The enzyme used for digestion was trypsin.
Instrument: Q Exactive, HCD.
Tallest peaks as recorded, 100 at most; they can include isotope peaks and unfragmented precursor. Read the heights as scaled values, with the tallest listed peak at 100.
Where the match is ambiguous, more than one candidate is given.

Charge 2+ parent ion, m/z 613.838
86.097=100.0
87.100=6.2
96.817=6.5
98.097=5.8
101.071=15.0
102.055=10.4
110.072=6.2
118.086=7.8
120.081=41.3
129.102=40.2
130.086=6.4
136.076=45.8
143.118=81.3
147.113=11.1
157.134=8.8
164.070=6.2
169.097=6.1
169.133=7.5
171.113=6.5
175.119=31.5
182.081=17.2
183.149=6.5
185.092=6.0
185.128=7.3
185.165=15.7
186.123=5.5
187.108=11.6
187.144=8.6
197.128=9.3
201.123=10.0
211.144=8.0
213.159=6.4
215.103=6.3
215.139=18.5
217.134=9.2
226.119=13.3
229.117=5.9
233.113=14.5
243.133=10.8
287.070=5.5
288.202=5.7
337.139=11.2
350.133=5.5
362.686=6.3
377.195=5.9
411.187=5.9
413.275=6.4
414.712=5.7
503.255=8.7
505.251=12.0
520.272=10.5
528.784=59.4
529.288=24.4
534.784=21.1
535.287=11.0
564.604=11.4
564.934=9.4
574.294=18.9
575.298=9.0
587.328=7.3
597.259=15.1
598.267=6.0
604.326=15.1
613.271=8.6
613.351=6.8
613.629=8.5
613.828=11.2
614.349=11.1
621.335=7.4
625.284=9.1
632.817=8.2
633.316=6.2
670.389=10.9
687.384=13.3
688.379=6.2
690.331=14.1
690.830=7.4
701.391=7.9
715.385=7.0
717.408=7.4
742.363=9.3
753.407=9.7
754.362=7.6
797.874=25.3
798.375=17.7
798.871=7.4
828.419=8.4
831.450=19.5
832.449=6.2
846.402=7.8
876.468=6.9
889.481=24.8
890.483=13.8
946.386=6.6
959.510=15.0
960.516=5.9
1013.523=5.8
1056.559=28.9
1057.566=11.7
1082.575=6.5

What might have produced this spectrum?
[Carbamidomethyl]-LPQNLVQAMR
Probability: 90%

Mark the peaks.
175.12 is y(1)+, 377.20 is y(3)+, 505.25 is y(4)+, 604.33 is y(5)+, 717.41 is y(6)+, 831.45 is y(7)+, 959.51 is y(8)+, 1056.56 is y(9)+, 528.78 is y(9)++, 171.11 is b(1)+, 520.27 is y(9)-NH3++, 143.12 is a(1)+, 86.10 is Imm-L/I, 101.07 is Imm-Q, 87.10 is Imm-L/I M+1, 529.29 is y(9)++ M+1, 832.45 is y(7)+ M+1, 960.52 is y(8)+ M+1, 1057.57 is y(9)+ M+1

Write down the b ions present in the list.
b1.